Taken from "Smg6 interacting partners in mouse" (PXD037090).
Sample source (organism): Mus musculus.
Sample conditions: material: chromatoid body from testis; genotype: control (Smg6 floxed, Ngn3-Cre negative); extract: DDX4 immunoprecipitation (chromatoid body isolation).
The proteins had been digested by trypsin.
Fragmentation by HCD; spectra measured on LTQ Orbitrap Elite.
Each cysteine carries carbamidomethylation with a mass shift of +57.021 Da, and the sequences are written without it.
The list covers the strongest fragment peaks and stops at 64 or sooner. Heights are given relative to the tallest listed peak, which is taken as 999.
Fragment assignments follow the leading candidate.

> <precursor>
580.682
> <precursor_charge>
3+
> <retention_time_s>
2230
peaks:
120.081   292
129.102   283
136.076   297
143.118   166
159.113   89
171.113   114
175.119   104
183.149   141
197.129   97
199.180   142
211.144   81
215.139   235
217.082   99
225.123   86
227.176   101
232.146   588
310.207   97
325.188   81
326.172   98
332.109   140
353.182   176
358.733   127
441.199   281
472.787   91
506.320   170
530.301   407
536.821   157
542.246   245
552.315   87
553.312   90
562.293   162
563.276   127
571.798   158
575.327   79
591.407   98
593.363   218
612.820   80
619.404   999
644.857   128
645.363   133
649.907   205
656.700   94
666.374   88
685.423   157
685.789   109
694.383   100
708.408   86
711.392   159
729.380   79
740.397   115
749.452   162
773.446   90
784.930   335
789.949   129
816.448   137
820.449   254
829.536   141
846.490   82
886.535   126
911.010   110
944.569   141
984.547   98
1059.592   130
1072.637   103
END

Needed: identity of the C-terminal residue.
Arginine (R).

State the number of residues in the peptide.
Residues: 16.

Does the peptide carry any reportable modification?
No, nothing to report.

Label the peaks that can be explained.
mz,ion
175.119,y1
773.446,y6
886.535,y7
1072.637,y9
536.821,y9++
593.363,y10++
649.907,y11++
685.423,y12++
749.452,y14++
225.123,b2-H2O
353.182,b4-H2O
215.139,a2

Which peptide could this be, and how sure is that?
ELGAALLSVLEDLKLR, 0.99

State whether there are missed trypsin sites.
1 skipped, after K14.

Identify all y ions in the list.
y1, y6, y7, y9, y10, y11, y12 and y14.